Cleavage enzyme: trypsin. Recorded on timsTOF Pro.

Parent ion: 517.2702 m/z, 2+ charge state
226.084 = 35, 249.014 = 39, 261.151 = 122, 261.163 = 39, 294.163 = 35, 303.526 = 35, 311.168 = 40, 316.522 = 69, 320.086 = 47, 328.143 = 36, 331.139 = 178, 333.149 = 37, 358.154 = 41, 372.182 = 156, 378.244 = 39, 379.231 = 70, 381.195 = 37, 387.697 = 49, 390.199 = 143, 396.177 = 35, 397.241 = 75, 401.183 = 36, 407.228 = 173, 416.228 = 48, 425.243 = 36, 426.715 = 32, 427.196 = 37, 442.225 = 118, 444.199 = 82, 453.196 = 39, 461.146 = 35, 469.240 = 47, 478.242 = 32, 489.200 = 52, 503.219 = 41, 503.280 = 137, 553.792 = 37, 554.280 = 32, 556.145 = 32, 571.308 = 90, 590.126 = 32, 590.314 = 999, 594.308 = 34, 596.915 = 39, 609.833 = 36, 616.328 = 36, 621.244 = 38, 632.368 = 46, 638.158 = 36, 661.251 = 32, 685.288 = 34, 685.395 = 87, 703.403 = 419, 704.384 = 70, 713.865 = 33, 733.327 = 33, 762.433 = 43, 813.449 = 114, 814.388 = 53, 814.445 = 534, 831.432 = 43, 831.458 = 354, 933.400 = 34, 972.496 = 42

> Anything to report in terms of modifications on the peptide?
No, none to report.

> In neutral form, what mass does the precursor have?
Using (m/z − 1.00728) × 2, the mass is 1032.526 Da.

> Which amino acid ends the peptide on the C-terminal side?
K (lysine).

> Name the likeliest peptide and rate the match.
AMQLSIENK
Probability: 0.99
Runners-up: none

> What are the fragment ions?
261.151  y2
331.139  b3
372.182  y3-H2O
390.199  y3
407.228  y7-H2O^2
416.228  y7^2
427.196  b4-NH3
503.280  y4
590.314  y5
685.395  y6-H2O
703.403  y6
813.449  y7-H2O
814.445  y7-NH3
831.458  y7

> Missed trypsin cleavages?
Missed sites: 0.

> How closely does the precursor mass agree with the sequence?
The calculated m/z equals 517.2710; accordingly, the error equals -1.5 ppm.